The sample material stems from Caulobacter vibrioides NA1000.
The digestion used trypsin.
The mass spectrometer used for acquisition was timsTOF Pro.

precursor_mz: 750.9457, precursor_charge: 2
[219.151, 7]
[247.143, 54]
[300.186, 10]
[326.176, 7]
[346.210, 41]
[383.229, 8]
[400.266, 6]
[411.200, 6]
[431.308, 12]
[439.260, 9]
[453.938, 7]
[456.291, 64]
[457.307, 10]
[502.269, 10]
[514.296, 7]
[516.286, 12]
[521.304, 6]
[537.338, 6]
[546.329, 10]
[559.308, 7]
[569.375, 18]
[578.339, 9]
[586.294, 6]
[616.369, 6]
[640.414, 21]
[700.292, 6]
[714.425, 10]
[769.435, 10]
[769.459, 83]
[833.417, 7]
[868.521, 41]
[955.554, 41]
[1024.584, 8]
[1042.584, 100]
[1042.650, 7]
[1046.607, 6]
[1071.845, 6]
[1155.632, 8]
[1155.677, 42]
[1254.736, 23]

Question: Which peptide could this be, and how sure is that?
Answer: VFVISSVEALPIAR
Reliability: confident, 99%

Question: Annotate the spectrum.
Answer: {"a(2)": 219.151, "b(2)": 247.143, "b(3)": 346.210, "y(4)-NH3": 439.260, "y(4)": 456.291, "b(5)": 546.329, "y(5)": 569.375, "y(11)++": 578.339, "y(6)": 640.414, "y(7)": 769.459, "y(8)": 868.521, "y(9)": 955.554, "y(10)-H2O": 1024.584, "y(10)": 1042.584, "y(11)": 1155.677, "y(12)": 1254.736}

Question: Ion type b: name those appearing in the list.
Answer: b2, b3 and b5.

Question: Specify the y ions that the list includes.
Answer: y4, y5, y6, y7, y8, y9, y10, y11 and y12.

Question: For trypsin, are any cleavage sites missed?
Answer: It has none.